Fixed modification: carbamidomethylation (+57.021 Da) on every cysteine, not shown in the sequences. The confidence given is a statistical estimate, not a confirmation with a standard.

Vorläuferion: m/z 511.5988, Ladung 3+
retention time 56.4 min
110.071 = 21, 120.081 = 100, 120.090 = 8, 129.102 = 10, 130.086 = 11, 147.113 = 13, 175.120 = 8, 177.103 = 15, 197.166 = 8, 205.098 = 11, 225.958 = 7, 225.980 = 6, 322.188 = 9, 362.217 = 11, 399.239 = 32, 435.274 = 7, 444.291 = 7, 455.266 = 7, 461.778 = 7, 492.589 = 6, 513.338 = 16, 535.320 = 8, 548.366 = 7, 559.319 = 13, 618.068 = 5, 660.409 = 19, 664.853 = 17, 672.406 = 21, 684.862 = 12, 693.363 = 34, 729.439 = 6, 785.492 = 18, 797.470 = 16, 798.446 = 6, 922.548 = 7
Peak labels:
- y1, 175.12
- y4, 444.29
- y5, 559.32
- y6, 672.41
- y7, 785.49
- y8, 922.55
- y8^2, 461.78
- y12^2, 664.85
- y13^2, 693.36
- b2, 205.10
- a2, 177.10
- imm(H), 110.07
- imm(F), 120.08
Leading candidate: FGSGDFHIIN(deam)GVLR
Match confidence: near certain, 98%
Modifications: deamidation on N10; Elemental formula: C70H105N19O20; Monoisotopic mass: 1531.7783 Da; Precursor mass error: -2.4 ppm; Explained intensity: 55%; Cleavages seen: 8 of 13; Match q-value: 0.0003

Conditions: Sample origin: Scophthalmus maximus. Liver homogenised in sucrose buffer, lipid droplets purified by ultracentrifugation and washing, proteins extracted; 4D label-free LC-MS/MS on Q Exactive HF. The sample: material: liver lipid droplets; time: 48 hours post-injection; treatment: PBS injection (control). The proteins underwent trypsin digestion. Instrument and fragmentation method: Q Exactive HF, HCD.